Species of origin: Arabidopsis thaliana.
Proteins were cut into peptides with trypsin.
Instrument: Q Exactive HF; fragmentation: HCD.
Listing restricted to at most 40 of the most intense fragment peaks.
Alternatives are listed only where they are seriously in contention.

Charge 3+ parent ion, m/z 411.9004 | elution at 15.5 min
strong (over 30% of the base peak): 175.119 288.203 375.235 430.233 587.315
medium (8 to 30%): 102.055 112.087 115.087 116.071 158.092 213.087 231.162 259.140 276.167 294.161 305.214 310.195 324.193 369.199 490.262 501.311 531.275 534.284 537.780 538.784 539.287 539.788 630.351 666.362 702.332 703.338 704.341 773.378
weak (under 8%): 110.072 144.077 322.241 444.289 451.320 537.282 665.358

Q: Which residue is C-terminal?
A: Arginine [R].

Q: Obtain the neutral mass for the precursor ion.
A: 1232.679 Da, where the mass equals 3 times (m/z − 1.00728).

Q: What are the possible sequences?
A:
- [TMTpro]-RGEPDVTR [almost certain, 99%]

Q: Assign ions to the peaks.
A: 175.12 = y_1 +R | 276.17 = y_2 +T | 375.24 = y_3 +V | 490.26 = y_4 +D | 587.32 = y_5 +P | 294.16 = y_5^2+ | 773.38 = y_7 +GE | 231.16 = b_1^2+ +[TMTpro]-R | 324.19 = b_3^2+ +GE | 430.23 = b_5^2+ +PD | 158.09 = y_1-NH3 | 259.14 = y_2-NH3 | 501.31 = b_2-NH3 | 630.35 = b_3-NH3 | 213.09 = int PD | 102.06 = E immonium | 112.09 = R-NH3 immonium | 305.21 = intact tag

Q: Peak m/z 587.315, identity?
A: The ion at m/z 587.315 is y_5, corresponding to the last 5 residues (PDVTR), charge 1+.

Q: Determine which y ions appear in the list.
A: y1, y2, y3, y4, y5 and y7.

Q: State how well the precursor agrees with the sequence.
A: Taking 411.9005 as the calculated m/z, the error equals -0.3 ppm.

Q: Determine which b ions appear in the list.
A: b1, b3 and b5.